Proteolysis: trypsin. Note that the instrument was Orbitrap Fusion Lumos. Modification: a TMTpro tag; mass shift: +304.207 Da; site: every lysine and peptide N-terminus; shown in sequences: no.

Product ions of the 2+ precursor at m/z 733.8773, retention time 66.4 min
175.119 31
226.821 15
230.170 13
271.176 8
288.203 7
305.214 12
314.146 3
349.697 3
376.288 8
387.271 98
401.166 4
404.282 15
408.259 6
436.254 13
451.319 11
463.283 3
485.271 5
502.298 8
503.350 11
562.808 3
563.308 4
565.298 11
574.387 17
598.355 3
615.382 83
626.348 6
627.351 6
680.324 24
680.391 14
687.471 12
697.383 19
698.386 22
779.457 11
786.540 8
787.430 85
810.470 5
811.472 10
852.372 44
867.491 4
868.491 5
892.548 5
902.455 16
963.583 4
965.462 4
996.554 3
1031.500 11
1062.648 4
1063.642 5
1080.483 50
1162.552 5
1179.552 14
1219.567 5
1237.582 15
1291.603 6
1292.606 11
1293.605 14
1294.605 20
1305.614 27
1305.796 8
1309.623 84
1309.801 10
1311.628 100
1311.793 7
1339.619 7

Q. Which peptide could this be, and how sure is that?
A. MEDGDLDVLR
Estimated confidence: 0.99

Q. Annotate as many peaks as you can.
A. y(1) = 175.119 | y(2) = 288.203 | y(3) = 387.271 | y(4) = 502.298 | y(5) = 615.382 | y(7) = 787.430 | y(8) = 902.455 | y(9) = 1031.500 | b(1) = 436.254 | b(2) = 565.298 | b(3) = 680.324 | b(5) = 852.372 | b(6) = 965.462 | b(7) = 1080.483 | b(8) = 1179.552 | y(2)-NH3 = 271.176 | y(4)-NH3 = 485.271 | y(5)-NH3 = 598.355 | a(1) = 408.259 | int. DGDL = 401.166 | cleaved tag = 305.214
Apparently also in the isolation window: VVAIVGGDK (2+), giving y(1) = 451.319 | b(2) = 503.350 | b(3) = 574.387 | y(4) = 680.391 | b(4) = 687.471 | y(5) = 779.457 | b(5) = 786.540 | y(7) = 963.583 | y(8) = 1062.648